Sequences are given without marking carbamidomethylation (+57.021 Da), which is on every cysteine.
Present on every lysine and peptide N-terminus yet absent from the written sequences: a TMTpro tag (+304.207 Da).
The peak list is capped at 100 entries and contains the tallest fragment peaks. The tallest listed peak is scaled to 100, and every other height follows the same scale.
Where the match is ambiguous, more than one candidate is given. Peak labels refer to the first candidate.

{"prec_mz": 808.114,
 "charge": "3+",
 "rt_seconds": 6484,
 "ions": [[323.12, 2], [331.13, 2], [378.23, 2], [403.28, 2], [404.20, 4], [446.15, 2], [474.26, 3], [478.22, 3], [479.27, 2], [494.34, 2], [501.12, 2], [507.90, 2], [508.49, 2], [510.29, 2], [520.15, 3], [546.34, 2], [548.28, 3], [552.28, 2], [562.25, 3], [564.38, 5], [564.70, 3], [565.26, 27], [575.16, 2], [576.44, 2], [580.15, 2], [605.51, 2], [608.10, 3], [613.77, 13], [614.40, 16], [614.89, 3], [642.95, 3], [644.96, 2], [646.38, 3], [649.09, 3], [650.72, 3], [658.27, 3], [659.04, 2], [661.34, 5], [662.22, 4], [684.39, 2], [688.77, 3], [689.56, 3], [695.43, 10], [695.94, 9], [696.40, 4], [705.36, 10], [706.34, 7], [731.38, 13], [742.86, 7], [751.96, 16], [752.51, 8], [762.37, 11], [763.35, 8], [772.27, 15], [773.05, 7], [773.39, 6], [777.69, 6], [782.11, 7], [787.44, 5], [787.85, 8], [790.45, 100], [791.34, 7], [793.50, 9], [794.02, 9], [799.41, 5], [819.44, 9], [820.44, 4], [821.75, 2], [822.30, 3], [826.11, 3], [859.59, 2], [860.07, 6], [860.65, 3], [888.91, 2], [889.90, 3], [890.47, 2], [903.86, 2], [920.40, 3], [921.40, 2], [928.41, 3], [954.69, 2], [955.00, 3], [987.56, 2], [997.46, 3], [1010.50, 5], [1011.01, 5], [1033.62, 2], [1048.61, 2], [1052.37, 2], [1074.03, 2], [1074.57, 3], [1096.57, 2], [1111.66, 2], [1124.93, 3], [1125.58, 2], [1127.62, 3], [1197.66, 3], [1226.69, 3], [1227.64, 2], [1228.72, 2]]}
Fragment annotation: 404.20 y4 | 705.36 y7 +PGF | 762.37 y8 +G | 819.44 y9 +G | 920.40 y10 +T | 1033.62 y11 +L | 731.38 b5 | 1127.62 b8 +PWL | 1226.69 b9 +V | 613.77 b9 2+ | 695.43 b10 2+ +Y | 751.96 b11 2+ +L | 793.50 b12-H2O 2+ | 820.44 y9 13C | 921.40 y10 13C | 1227.64 b9 13C
Top hit: GGAQLPWLVYLTGGPGFGATR
Probability: 90%
Close rivals: none close
Modified residues: only the fixed ones | Theoretical neutral mass: 2421.3130 Da | Intensity explained: 21% | Cleavages seen: 9 of 20 | From protein: Putative prolyl aminopeptidase (KY5_0794c, A0A291Q2I3) | Location: 44-64 | Organism: Streptomyces formicae | Measured neutral mass: 2421.320 Da | Stretches of unproven order: G1-L5, P6-L8, P15-F17, G18-R21

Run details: Sample source (organism): Streptomyces formicae. Recorded for this sample: material: whole-cell biomass; medium: SFM agar; time: 5 days growth. The protease used was trypsin. Instrument used: Orbitrap Eclipse. Fragmentation used: CID. MS2 resolution: low (0.5 m/z tolerance).